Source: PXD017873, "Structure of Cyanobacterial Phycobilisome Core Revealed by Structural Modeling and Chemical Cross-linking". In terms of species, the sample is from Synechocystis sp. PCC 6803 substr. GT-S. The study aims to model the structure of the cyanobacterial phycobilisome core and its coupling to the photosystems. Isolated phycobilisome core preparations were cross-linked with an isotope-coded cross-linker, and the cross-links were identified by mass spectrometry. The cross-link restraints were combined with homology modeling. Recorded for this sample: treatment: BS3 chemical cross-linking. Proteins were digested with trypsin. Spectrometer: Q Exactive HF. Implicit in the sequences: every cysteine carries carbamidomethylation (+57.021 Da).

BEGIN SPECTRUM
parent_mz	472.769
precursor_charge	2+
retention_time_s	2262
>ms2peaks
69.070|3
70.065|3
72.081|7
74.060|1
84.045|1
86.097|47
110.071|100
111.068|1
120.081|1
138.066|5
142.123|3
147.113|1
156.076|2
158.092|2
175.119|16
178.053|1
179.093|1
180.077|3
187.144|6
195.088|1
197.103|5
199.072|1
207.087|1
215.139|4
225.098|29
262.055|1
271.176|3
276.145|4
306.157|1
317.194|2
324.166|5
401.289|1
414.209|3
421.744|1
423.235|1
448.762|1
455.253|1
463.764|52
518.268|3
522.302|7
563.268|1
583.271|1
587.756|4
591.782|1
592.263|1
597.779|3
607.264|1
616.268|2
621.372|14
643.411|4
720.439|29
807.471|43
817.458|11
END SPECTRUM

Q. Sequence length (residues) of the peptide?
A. It has 8 residues.

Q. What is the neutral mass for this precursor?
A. The calculation (m/z − 1.00728) × 2 returns 943.523 Da.

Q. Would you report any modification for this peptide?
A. No, nothing to report.

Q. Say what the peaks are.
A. y_1 at 175.119, y_4 at 522.302, y_5 at 621.372, y_6 at 720.439, y_7 at 807.471, b_2 at 225.098, b_3 at 324.166, b_4 at 423.235, y_1-NH3 at 158.092, y_2-NH3 at 271.176, b_2-H2O at 207.087, b_3-H2O at 306.157, a_2 at 197.103, parent-H2O^2 at 463.764, immonium V at 72.081, immonium L/I at 86.097, immonium H at 110.071, immonium F at 120.081

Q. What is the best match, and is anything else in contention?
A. HSVVSFIR (confident)

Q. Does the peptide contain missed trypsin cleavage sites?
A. It has none.

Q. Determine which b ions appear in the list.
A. b2, b3 and b4.